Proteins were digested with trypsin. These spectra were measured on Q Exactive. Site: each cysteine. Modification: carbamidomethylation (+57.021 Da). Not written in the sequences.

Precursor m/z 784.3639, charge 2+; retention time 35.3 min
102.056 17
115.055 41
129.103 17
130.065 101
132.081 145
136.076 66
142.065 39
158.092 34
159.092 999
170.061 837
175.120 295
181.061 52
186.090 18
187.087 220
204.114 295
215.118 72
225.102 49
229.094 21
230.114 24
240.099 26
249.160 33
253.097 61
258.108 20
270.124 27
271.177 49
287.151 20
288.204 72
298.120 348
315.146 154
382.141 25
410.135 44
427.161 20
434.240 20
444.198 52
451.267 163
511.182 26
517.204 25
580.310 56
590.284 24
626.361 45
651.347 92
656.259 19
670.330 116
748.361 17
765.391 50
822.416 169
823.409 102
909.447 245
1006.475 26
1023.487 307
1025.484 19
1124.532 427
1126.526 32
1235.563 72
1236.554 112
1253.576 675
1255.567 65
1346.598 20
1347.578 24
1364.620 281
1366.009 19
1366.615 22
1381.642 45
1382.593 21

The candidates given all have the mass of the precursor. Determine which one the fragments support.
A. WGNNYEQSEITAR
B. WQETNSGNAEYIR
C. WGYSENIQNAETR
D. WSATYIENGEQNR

B, sequence WQETNSGNAEYIR. Series b and y, matched ions: 2 for A, 13 for B, 3 for C and 2 for D.

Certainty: secure
Ions assigned: 102.056: immonium E, 136.076: immonium Y, 158.092: y1-NH3, 159.092: immonium W, 175.120: y1, 186.090: NA internal, 230.114: QE-CO internal, 240.099: QE-H2O internal, 258.108: QE internal, 271.177: y2-NH3, 287.151: a2, 288.204: y2, 298.120: b2-NH3, 315.146: b2, 427.161: b3-NH3, 434.240: y3-NH3, 451.267: y3, 580.310: y4, 651.347: y5, 748.361: y6-NH3, 765.391: y6, 822.416: y7, 909.447: y8, 1023.487: y9, 1124.532: y10, 1235.563: y11-H2O, 1236.554: y11-NH3, 1253.576: y11, 1364.620: y12-NH3, 1381.642: y12